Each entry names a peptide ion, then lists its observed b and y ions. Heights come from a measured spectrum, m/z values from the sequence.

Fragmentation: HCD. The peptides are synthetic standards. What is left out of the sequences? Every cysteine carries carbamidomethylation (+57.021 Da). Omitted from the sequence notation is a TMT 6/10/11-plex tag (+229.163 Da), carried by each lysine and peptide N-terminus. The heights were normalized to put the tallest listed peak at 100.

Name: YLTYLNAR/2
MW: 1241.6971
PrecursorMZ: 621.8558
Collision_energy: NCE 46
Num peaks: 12
175.119 92 y1
246.156 18 y2
360.199 42 y3
393.234 88 b1
506.318 70 b2
607.365 100 b3
636.346 12 y5
737.394 11 y6
770.429 36 b4
850.478 13 y7
883.513 6 b5
997.556 3 b6

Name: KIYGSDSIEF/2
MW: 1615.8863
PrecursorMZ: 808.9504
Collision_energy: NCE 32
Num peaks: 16
166.086 4 y1
295.129 2 y2
504.318 3 b5++
561.832 95 b6++
587.428 8 b1
605.348 100 b7++
661.890 44 b8++
700.512 4 b2
726.411 64 b9++
863.576 3 b3
920.597 1 b4
1007.629 1 b5
1122.656 7 b6
1209.688 10 b7
1322.772 4 b8
1451.815 1 b9

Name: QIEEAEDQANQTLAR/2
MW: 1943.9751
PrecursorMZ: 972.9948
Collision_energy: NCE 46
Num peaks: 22
175.119 41 y1
246.156 9 y2
358.229 100 b1
359.240 17 y3
460.288 7 y4
471.313 29 b2
588.346 6 y5
600.355 38 b3
702.389 8 y6
729.398 42 b4
773.426 6 y7
800.435 22 b5
901.485 27 y8
929.478 12 b6
1016.512 5 y9
1044.505 21 b7
1145.555 2 y10
1172.563 5 b8
1216.592 4 y11
1243.600 1 b9
1345.634 1 y12
1587.761 1 y14

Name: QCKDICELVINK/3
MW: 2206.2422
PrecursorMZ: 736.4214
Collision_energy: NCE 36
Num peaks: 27
358.229 11 b1
376.276 31 y1
438.262 5 b3++
490.319 55 y2
495.776 100 b4++
518.259 2 b2
552.318 23 b5++
552.818 11 y7++
603.403 70 y3
632.333 20 b6++
696.854 93 b7++
702.471 38 y4
753.396 80 b8++
802.931 50 b9++
815.555 20 y5
845.502 4 y10++
859.473 14 b10++
916.494 6 b11++
925.518 14 y11++
944.598 10 y6
990.544 13 b4
1103.628 4 b5
1104.628 15 y7
1217.713 15 y8
1332.740 3 y9
1392.702 6 b7
1505.786 5 b8

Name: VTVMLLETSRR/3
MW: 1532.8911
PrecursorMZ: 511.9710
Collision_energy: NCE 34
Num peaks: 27
166.114 1 y2++
175.119 44 y1
209.630 2 y3++
260.154 26 y4++
324.675 7 y5++
329.239 12 b1
331.220 2 y2
381.217 12 y6++
418.252 6 y3
430.286 24 b2
437.759 6 y7++
503.279 9 y8++
519.300 16 y4
529.355 77 b3
552.813 4 y9++
603.337 21 y10++
648.342 18 y5
660.395 100 b4
680.397 14 b10++
761.426 13 y6
773.479 50 b5
874.510 6 y7
886.563 9 b6
1005.551 4 y8
1015.606 7 b7
1203.686 1 b9
1205.667 3 y10

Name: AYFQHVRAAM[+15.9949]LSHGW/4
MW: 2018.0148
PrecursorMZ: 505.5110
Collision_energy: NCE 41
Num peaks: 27
205.097 24 y1
262.119 20 y2
301.207 59 b1
377.880 5 b7+++
399.178 12 y3
401.559 3 b8+++
425.238 11 b9+++
438.732 11 b5++
464.271 100 b2
474.250 13 b10+++
486.210 6 y4
488.266 3 b6++
522.756 1 y9++
540.955 1 b12+++
566.317 4 b7++
572.290 2 y10++
599.294 2 y5
601.835 4 b8++
611.339 32 b3
637.354 18 b9++
640.819 2 y11++
710.872 11 b10++
739.398 18 b4
767.414 5 b11++
810.930 2 b12++
876.457 2 b5
975.525 1 b6

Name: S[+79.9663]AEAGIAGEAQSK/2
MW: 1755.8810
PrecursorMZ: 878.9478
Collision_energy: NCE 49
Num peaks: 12
376.276 87 y1
397.169 58 b1
463.308 87 y2
591.366 20 y3
597.248 21 b3
645.349 100 y11++
662.403 21 y4
668.285 6 b4
725.307 11 b5
791.446 5 y5
848.468 12 y6
919.505 6 y7